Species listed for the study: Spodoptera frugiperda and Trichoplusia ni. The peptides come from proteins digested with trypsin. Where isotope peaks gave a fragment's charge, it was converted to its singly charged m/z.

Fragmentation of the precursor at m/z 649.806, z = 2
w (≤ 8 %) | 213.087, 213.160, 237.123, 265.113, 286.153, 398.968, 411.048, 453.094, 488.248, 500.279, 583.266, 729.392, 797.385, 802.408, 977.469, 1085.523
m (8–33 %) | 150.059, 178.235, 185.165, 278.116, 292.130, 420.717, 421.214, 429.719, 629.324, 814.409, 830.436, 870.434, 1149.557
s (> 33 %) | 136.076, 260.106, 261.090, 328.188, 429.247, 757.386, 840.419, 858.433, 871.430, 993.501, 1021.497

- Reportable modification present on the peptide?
  Nope.

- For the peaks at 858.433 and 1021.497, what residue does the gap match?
  Delta = 163.064; match: tyrosine (Y) (residue mass 163.063).

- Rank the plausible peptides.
  ERITEQTYQM
How sure: 0.99
Next best: none

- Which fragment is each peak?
  imm Y	136.076
y1	150.059
y2-H2O	260.106
y2-NH3	261.090
y2	278.116
b2	286.153
int. YQ	292.130
b7-H2O++	420.717
b7++	429.719
b4	500.279
b5	629.324
a6	729.392
b6	757.386
a7	830.436
b7-H2O	840.419
b7	858.433
a8	993.501
b8	1021.497
b9	1149.557

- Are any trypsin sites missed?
  missed=1; after R2.

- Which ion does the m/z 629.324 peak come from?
  The peak at m/z 629.324 is assigned to b5, which represents the first 5 residues (ERITE), charge 1+.

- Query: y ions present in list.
  y1 and y2.

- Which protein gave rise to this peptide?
  Protein ROP isoform X1 (LOC118262527, A0A2H1WPV4, Spodoptera frugiperda), residues 462 to 471 (other genes whose proteins hold it: 1).